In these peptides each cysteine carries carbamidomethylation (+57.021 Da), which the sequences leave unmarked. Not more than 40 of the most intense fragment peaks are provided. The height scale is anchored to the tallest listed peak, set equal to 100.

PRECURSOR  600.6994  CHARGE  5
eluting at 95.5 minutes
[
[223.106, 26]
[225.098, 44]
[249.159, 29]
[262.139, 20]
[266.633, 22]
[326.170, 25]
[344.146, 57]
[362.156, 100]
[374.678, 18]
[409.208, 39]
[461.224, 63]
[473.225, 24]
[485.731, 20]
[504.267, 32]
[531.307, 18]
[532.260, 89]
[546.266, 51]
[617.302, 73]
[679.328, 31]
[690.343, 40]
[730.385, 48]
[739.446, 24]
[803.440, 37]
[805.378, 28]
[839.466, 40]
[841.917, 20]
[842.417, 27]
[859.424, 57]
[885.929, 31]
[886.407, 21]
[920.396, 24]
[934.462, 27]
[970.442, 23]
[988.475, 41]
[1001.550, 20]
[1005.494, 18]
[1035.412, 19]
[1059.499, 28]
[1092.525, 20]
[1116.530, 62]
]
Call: SHHVAFSAELTHPIENLGAEEIAHFDK, 0.99
Formula: C134H199N37O42; Bond coverage: 16 of 26; Order not shown by the fragments: S1-H2, S7-H12, P13-N16, D26-K27
What each peak is: 362.16 b3; 532.26 b5; 617.30 y5; 461.22 b4; 1116.53 y10; 859.42 y7; 344.15 b3-H2O; 546.27 y4; 730.39 y6; 225.10 b2; 988.48 y8; 409.21 y3; 504.27 a5; 679.33 b6; 885.93 b16++; 1059.50 y9; 842.42 y15++ iso1; 266.63 b5++; 841.92 y15++; 485.73 y8-H2O++; 262.14 y2; 374.68 b7-H2O++

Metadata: Sample from Mytilus edulis. Sample conditions: material: digestive gland mitochondria; extract: phosphoprotein enrichment; treatment: normoxic control. Digested with trypsin. The spectra were recorded on Q Exactive.